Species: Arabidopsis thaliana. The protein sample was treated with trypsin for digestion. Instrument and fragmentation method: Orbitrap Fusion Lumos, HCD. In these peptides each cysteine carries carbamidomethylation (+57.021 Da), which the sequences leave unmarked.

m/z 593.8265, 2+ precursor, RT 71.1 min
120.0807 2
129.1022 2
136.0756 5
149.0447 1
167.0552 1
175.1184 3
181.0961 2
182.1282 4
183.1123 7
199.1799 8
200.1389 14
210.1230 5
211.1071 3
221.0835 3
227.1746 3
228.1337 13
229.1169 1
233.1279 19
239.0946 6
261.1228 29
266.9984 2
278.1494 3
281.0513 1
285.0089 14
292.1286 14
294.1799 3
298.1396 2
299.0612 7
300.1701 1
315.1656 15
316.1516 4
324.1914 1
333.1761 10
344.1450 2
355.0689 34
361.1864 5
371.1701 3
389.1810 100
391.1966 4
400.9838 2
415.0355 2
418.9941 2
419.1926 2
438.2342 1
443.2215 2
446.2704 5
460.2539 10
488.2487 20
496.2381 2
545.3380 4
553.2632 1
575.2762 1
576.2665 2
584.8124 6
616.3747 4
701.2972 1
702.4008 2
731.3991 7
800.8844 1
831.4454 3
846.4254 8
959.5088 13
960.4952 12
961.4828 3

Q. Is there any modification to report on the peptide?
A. No modification to report.

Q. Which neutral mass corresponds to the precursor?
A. 1185.638 Da, where the mass equals 2 times (m/z − 1.00728).

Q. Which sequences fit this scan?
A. {"QVLDDAVSALR": 0.99}

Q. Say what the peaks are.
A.
- a2, 200.1389
- y9, 959.5088
- b2, 228.1337
- y8, 846.4254
- y7, 731.3991
- precursor-H2O++, 584.8124
- y4, 446.2704
- b2-H2O, 210.1230
- y6, 616.3747
- y5, 545.3380
- y1, 175.1184
- b2-NH3, 211.1071
- b3-NH3, 324.1914
- b4-H2O, 438.2342
- b5-H2O, 553.2632

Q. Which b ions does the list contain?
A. b2.